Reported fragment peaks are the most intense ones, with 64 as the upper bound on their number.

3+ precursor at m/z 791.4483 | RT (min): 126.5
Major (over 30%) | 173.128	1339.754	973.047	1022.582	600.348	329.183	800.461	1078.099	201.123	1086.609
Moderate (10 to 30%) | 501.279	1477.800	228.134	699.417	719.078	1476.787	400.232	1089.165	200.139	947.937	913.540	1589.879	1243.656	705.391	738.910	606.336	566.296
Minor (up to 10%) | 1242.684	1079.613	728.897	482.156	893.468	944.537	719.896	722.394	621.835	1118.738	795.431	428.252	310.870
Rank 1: TVQVGNAILHPTDIITVVTGAPR (prob. 99%)
PTMs: none
Formula: C105H178N30O32
Bond coverage: 13 of 22
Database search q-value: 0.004
Protein: Integrin alpha-3 (Itga3, Q62470)
Precursor neutral mass: 2371.323 Da
Termini: one end was not made by the enzyme
Order not fixed by the main ion series: T1-V2, N6-I8, P11-I14, G20-R23
Labelled peaks:
mz,ion
173.13,a2
200.14,internal-VQ-CO
201.12,b2
228.13,internal-VQ
329.18,b3
400.23,y4
428.25,b4
501.28,y5
600.35,y6
699.42,y7
738.91,y14(2+)
800.46,y8
913.54,y9
944.54,y18(2+)
973.05,y19(2+)
1022.58,y20(2+)
1078.10,y21-NH3(2+)
1086.61,y21(2+)
1339.75,y13
1589.88,y15

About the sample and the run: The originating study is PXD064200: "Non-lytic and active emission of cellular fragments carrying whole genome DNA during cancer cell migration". The sample was prepared from Mus musculus. Cleavage enzyme: trypsin. The measurements were made on Orbitrap Fusion.